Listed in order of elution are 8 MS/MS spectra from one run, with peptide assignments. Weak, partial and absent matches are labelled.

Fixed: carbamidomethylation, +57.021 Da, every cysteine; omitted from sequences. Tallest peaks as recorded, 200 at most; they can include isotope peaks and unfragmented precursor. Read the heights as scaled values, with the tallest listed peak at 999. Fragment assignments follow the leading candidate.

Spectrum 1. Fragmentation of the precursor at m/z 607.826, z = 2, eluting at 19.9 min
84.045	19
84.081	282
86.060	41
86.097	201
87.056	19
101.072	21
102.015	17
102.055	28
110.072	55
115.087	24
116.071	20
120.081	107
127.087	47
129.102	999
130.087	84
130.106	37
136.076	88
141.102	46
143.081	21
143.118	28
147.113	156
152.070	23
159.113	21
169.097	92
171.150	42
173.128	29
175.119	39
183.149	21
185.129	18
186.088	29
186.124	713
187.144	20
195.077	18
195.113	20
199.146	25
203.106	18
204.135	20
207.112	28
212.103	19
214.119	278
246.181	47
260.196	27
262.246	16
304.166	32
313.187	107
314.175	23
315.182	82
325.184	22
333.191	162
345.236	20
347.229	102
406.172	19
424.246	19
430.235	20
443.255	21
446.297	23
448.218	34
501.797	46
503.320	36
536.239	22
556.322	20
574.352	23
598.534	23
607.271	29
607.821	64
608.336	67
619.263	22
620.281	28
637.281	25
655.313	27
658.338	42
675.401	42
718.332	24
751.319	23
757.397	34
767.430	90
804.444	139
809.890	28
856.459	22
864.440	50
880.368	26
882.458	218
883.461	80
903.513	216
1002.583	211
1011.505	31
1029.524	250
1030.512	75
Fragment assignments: 175.119 (y1), 304.166 (y2), 767.430 (y6), 1029.524 (y8), 186.124 (b2), 448.218 (b4), 1011.505 (y8-H2O), 169.097 (b2-NH3), 607.821 (precursor²⁺), 84.045 (imm E-H2O), 84.081 (imm K-NH3), 86.097 (imm L/I), 102.055 (imm E), 110.072 (imm H), 120.081 (imm F)
ID: GKDFRLHGER [70%] or GKFDRLHGER [15%]
Further peaks fit a co-eluting peptide: NVVVETAEKVK, 2+, precursor 608.35. Ions: 147.113 (y1), 214.119 (b2), 246.181 (y2), 313.187 (b3), 503.320 (y4), 675.401 (y6), 804.444 (y7), 903.513 (y8), 1002.583 (y9)

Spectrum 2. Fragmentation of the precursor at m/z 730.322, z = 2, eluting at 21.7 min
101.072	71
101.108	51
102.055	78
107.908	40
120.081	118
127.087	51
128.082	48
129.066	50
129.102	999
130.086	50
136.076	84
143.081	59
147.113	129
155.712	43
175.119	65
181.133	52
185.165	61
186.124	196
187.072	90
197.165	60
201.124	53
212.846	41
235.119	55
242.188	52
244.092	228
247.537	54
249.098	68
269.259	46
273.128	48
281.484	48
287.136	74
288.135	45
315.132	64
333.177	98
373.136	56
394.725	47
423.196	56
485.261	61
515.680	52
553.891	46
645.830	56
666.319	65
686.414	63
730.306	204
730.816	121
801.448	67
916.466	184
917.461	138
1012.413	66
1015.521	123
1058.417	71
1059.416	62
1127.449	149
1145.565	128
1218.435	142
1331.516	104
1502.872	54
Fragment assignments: 333.177 (y3), 1058.417 (y8), 1218.435 (y9), 1331.516 (y10), 242.188 (b2), 666.319 (b5), 1012.413 (b7), 1127.449 (b8), 485.261 (b4-H2O), 101.108 (a1), 730.306 (precursor²⁺), 136.076 (imm Y), 1059.416 (y8 M+1)
ID: KLCTYCWDGKE [99%]
Order not shown by the fragments: T4-Y5, C6-W7, G9-E11

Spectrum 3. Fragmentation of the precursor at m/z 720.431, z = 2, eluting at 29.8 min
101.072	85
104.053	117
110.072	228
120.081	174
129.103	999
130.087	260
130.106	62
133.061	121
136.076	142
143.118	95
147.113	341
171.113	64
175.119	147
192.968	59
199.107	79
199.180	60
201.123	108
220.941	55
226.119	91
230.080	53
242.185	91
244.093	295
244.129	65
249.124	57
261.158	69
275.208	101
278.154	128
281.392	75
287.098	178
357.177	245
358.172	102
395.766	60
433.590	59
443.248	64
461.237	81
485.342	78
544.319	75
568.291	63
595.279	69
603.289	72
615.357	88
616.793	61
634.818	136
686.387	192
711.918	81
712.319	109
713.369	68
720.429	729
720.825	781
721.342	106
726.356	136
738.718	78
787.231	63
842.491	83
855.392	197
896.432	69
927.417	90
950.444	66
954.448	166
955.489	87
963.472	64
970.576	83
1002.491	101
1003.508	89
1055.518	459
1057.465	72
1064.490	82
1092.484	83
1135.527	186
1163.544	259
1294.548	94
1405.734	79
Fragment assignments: 147.113 (y1), 275.208 (y2), 485.342 (y4), 842.491 (y7), 970.576 (y8), 244.093 (b2), 357.177 (b3), 713.369 (b6), 955.489 (b8), 129.103 (y1-H2O), 130.087 (y1-NH3), 711.918 (precursor-NH3²⁺), 720.429 (precursor²⁺), 101.072 (imm Q), 130.106 (y1-H2O M+1)
ID: DQLLKDIEPLKK [99%]
Protein match: Glucose-1-phosphate thymidylyltransferase (rfbA, B0MHD0) | Protein's organism: Anaerostipes caccae | Order not shown by the fragments: D1-Q2, I7-E8, P9-L10

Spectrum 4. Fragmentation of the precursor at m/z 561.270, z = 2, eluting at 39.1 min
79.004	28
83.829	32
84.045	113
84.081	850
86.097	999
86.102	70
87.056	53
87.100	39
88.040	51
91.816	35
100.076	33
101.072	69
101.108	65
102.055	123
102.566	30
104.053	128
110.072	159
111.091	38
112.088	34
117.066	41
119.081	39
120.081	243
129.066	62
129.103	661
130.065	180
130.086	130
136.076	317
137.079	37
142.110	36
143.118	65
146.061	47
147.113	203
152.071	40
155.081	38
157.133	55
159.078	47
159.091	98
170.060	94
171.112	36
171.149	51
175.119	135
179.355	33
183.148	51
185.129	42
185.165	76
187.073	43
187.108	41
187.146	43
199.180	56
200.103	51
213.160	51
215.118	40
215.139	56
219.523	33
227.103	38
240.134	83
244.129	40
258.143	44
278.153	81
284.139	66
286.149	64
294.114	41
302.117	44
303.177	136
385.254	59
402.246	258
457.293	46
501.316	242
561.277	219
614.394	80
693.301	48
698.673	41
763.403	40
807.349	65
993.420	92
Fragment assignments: 147.113 (y1), 278.153 (y2), 807.349 (y6), 993.420 (y7), 129.103 (y1-H2O), 130.086 (y1-NH3), 101.108 (a1), 84.081 (imm K-NH3), 88.040 (imm D), 104.053 (imm M), 159.091 (imm W)
ID: KWDMPWMK [90%]
Protein match: Uncharacterized protein (ANACAC_02885, B0MHC3) | Protein's organism: Anaerostipes caccae | Order not shown by the fragments: D3-W6

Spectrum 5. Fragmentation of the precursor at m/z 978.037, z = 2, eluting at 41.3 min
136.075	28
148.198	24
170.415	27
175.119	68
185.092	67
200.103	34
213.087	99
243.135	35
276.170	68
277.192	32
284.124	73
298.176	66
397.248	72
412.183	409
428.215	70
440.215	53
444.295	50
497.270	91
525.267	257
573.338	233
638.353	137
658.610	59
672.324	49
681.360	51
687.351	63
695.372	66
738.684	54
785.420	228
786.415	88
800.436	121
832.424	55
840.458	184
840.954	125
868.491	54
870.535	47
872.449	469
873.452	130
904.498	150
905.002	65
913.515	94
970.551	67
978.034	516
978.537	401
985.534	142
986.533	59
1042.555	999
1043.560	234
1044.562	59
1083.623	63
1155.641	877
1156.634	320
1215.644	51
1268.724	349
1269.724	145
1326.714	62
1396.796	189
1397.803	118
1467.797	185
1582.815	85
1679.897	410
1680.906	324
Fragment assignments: 175.119 (y1), 444.295 (y4), 573.338 (y5), 785.420 (y7), 872.449 (y8), 985.534 (y9), 1042.555 (y10), 1155.641 (y11), 1268.724 (y12), 1396.796 (y13), 1467.797 (y14), 1679.897 (y16), 840.458 (y16²⁺), 904.498 (y17²⁺), 276.170 (b2), 687.351 (b6), 800.436 (b7), 913.515 (b8), 970.551 (b9), 1083.623 (b10), 1582.815 (b15), 978.034 (precursor²⁺), 185.092 (SP internal), 200.103 (AQ internal), 213.087 (PD internal), 284.124 (PDA internal), 298.176 (LSP internal), 412.183 (PDAQ internal), 428.215 (DAQI internal), 525.267 (PDAQI internal), 638.353 (PDAQII internal), 840.954 (y16²⁺ M+1), 873.452 (y8 M+1), 905.002 (y17²⁺ M+1), 978.537 (precursor²⁺ M+1), 986.533 (y9 M+1), 1043.560 (y10 M+1), 1044.562 (y10 M+2), 1269.724 (y12 M+1), 1397.803 (y13 M+1), 1680.906 (y16 M+1)
ID: FKPDAQIIGLSPDEAVVR [99%]
Protein match: Pyruvate kinase (pyk, B0M9Z8) | Protein's organism: Anaerostipes caccae | Order not shown by the fragments: P3-D4, P12-D13

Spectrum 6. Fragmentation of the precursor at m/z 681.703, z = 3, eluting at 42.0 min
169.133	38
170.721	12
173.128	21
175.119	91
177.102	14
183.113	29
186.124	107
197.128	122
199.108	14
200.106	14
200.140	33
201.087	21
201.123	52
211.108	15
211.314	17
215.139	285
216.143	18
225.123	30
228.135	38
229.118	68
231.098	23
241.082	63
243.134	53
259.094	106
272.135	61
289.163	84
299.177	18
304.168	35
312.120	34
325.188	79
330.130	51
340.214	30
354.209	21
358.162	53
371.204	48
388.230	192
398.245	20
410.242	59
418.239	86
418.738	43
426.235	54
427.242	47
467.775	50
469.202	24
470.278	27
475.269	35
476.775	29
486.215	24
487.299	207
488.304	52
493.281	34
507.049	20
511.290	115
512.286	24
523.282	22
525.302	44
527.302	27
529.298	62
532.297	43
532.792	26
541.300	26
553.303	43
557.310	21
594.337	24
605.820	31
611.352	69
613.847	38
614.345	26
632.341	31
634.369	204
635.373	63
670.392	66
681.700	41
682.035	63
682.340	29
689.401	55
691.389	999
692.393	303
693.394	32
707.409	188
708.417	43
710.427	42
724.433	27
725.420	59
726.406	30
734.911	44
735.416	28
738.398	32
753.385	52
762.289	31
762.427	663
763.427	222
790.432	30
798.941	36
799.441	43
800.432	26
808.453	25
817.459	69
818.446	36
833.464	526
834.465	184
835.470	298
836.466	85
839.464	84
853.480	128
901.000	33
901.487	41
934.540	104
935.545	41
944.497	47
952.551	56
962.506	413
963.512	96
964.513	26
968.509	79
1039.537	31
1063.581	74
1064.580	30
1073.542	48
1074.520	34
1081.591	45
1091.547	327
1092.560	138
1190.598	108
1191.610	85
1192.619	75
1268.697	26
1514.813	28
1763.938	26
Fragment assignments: 175.119 (y1), 289.163 (y2), 388.230 (y3), 487.299 (y4), 634.369 (y5), 691.389 (y6), 762.427 (y7), 833.464 (y8), 962.506 (y9), 1091.547 (y10), 243.134 (b2), 529.298 (b5), 725.420 (b7), 853.480 (b8), 952.551 (b9), 476.775 (b9²⁺), 1081.591 (b10), 541.300 (b10²⁺), 605.820 (b11²⁺), 272.135 (y2-NH3), 371.204 (y3-NH3), 470.278 (y4-NH3), 944.497 (y9-H2O), 1073.542 (y10-H2O), 1074.520 (y10-NH3), 225.123 (b2-H2O), 410.242 (b4-H2O), 511.290 (b5-H2O), 707.409 (b7-H2O), 354.209 (b7-H2O²⁺), 835.470 (b8-H2O), 418.239 (b8-H2O²⁺), 934.540 (b9-H2O), 467.775 (b9-H2O²⁺), 1063.581 (b10-H2O), 532.297 (b10-H2O²⁺), 215.139 (a2), 681.700 (precursor³⁺), 169.133 (PV-CO internal), 186.124 (GK internal), 197.128 (PV internal), 199.108 (TP internal), 200.140 (VQ-CO internal), 201.087 (EA internal), 201.123 (VE-CO internal), 211.108 (VE-H2O internal), 228.135 (VQ internal), 229.118 (VE internal), 231.098 (EE-CO internal), 241.082 (EE-H2O internal), 259.094 (EE internal), 304.168 (GFV internal), 312.120 (EEA-H2O internal), 325.188 (PVQ internal), 330.130 (EEA internal), 358.162 (VEE internal), 426.235 (TPVQ internal), 553.303 (PVQVE internal), 682.340 (PVQVEE internal), 216.143 (a2 M+1), 418.738 (b8-H2O²⁺ M+1), 488.304 (y4 M+1), 635.373 (y5 M+1), 682.035 (precursor³⁺ M+1), 692.393 (y6 M+1), 693.394 (y6 M+2), 708.417 (b7-H2O M+1), 763.427 (y7 M+1), 834.465 (y8 M+1), 836.466 (b8-H2O M+1), 935.545 (b9-H2O M+1), 963.512 (y9 M+1), 964.513 (y9 M+2), 1064.580 (b10-H2O M+1), 1092.560 (y10 M+1)
ID: EIGKTPVQVEEAAGFVVNR [99%]
Protein match: 3-hydroxybutyryl-CoA dehydrogenase (ANACAC_00254, B0M9N2) | Protein's organism: Anaerostipes caccae | Order not shown by the fragments: E1-I2, G3-T5, P6-V7

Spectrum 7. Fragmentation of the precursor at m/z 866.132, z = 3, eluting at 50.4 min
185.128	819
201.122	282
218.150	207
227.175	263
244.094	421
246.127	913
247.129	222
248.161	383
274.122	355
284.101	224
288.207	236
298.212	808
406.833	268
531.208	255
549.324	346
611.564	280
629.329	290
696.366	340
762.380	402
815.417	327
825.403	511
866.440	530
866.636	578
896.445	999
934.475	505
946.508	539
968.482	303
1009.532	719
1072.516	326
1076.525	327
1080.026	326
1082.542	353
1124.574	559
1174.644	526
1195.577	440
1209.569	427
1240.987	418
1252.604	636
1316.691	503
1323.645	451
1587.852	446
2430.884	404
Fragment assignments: 248.161 (y2), 549.324 (y5), 696.366 (y6), 825.403 (y7), 896.445 (y8), 1009.532 (y9), 1195.577 (y11), 1252.604 (y12), 1323.645 (y13), 185.128 (b2), 298.212 (b3), 1174.644 (b12), 1587.852 (b17), 227.175 (LI internal), 244.094 (AGD internal)
ID: ALILTGAGDKSFVAGADIAEM[Oxidation]STLTK [90%]
Protein match: short-chain-enoyl-CoA hydratase (crt, B0M9N3) | Protein's organism: Anaerostipes caccae | Order not shown by the fragments: A1-L2, L4-F12, A16-D17, S22-L24, T25-K26

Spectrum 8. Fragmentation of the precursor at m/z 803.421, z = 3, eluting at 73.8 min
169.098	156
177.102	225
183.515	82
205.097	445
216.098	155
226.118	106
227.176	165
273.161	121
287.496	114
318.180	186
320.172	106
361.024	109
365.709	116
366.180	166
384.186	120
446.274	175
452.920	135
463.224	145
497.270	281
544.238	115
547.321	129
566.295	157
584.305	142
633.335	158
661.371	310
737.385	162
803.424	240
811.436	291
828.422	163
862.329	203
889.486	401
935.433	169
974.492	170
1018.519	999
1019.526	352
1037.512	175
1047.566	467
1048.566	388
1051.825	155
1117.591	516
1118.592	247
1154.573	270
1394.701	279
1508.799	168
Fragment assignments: 446.274 (y3), 547.321 (y4), 661.371 (y5), 889.486 (y7), 1018.519 (y8), 1117.591 (y9), 1394.701 (y11), 205.097 (b2), 318.180 (b3), 1037.512 (y18-NH3²⁺), 177.102 (a2), 803.424 (precursor³⁺), 169.098 (PA internal), 216.098 (SQ internal), 384.186 (PASQ internal), 497.270 (PASQL internal), 584.305 (PASQLS internal), 1019.526 (y8 M+1), 1118.592 (y9 M+1)
ID: GFIPASQLSLNYVEDLNTWLK [90%]
Protein match: S1 RNA binding domain protein (ANACAC_00921, B0MBX8) | Protein's organism: Anaerostipes caccae | Order not shown by the fragments: G1-F2, P4-L10, N11-Y12, D15-L16, W19-K21

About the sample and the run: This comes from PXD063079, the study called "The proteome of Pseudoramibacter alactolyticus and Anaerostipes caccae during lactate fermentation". Species in the dataset: Anaerostipes caccae and Pseudoramibacter alactolyticus. Proteins were proteolysed with trypsin. Instrument: Q Exactive; fragmentation: HCD.